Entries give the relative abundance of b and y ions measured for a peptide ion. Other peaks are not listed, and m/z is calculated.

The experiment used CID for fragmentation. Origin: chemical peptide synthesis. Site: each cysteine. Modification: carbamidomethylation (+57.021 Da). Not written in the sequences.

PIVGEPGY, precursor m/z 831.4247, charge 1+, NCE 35
310.21 80 b3
336.16 270 y3
367.23 40 b4
465.20 10 y4
496.28 999 b5
522.22 20 y5
593.33 50 b6
621.29 120 y6
650.35 80 b7

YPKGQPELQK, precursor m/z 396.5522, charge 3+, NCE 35
147.11 70 y1
261.12 10 b2
287.65 50 b5++
307.68 310 y5++
336.18 40 b6++
388.26 120 y3
389.22 30 b3
446.24 20 b4
457.24 20 b8++
464.27 100 y8++
512.79 999 y9++
517.30 30 y4
521.27 40 b9++
574.30 140 b5
614.35 160 y5
799.43 10 y7

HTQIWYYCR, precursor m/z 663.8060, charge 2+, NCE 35
239.11 240 b2
240.63 20 b4++
331.14 20 y4++
335.15 40 y2
367.17 70 b3
424.18 10 y5++
480.26 230 b4
496.73 20 b7++
498.21 180 y3
544.75 30 y7++
576.75 50 b8++
595.28 80 y8++
829.40 120 b6
847.36 889 y5
960.44 569 y6
992.46 50 b7
1088.50 999 y7
1152.49 70 b8
1189.55 519 y8

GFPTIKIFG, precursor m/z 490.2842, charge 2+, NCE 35
205.10 20 b2
223.11 10 y2
379.23 20 b7++
388.24 999 y7++
452.77 40 b8++
461.77 10 y8++
464.29 10 y4
678.42 10 y6
757.46 20 b7
775.47 80 y7

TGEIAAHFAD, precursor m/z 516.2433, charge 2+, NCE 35
159.08 80 b2
205.08 30 y2
288.12 280 b3
316.15 20 y6++
352.15 50 y3
401.20 260 b4
414.21 110 b8++
437.21 70 y8++
449.72 999 b9++
472.24 200 b5
489.21 170 y4
543.28 60 b6
560.25 330 y5
631.28 729 y6
680.34 100 b7
744.37 420 y7
827.40 120 b8
873.41 110 y8
898.44 280 b9
930.43 30 y9

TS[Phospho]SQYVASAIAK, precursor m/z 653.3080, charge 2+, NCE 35
218.15 120 y2
269.05 40 b2
331.23 80 y3
356.09 20 b3
402.27 130 y4
411.74 30 y8++
475.77 70 y9++
484.14 110 b4
489.30 370 y5
519.28 50 y10++
560.34 999 y6
602.78 70 y11++
647.21 20 b5
659.41 330 y7
746.28 100 b6
817.31 20 b7
822.47 430 y8
950.53 120 y9
975.38 10 b9
1037.56 110 y10
1088.47 30 b10
1159.50 100 b11

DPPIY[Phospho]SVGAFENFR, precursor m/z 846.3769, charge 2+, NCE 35
310.14 40 b3
322.19 30 y2
420.70 10 y7++
423.22 40 b4
436.23 90 y3
470.24 30 y8++
513.75 10 y9++
565.27 140 y4
635.27 20 y10++
666.25 180 b5
691.81 110 y11++
712.34 280 y5
740.34 999 y12++
753.29 100 b6
783.38 200 y6
788.86 290 y13++
840.40 200 y7
852.35 20 b7
909.38 90 b8
939.47 90 y8
980.41 200 b9
1026.50 170 y9
1127.48 100 b10
1256.52 60 b11
1269.53 150 y10
1370.57 20 b12
1382.61 30 y11
1479.67 80 y12
1517.63 40 b13

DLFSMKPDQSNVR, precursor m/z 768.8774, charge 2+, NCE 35
229.12 10 b2
376.19 30 b3
463.22 60 b4
472.25 50 y8++
475.26 20 y4
537.77 10 y9++
581.29 80 y10++
594.26 30 b5
603.32 280 y5
654.82 160 y11++
711.36 200 y12++
718.35 30 y6
815.40 999 y7
819.41 10 b7
934.43 140 b8
943.50 220 y8
1074.54 80 y9
1161.57 80 y10
1308.64 20 y11

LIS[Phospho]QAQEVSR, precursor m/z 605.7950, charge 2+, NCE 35
175.12 30 y1
227.18 290 b2
262.15 430 y2
361.22 350 y3
394.17 160 b3
490.26 589 y4
492.71 110 y8++
522.23 80 b4
549.25 519 y9++
593.27 160 b5
618.32 599 y5
689.36 589 y6
721.33 90 b6
817.42 270 y7
850.37 60 b7
949.44 100 b8
984.41 999 y8
1036.47 20 b9

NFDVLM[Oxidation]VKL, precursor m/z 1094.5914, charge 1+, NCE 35
359.27 60 y3
377.15 40 b3
476.21 140 b4
506.30 110 y4
589.30 200 b5
619.38 240 y5
718.45 629 y6
736.33 470 b6
833.48 140 y7
835.40 999 b7
963.50 290 b8
980.55 50 y8

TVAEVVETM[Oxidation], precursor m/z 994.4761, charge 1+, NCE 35
396.14 108 y3
401.20 108 b4
495.21 615 y4
500.27 476 b5
594.28 246 y5
599.34 907 b6
723.32 230 y6
728.38 999 b7
794.36 569 y7
829.43 891 b8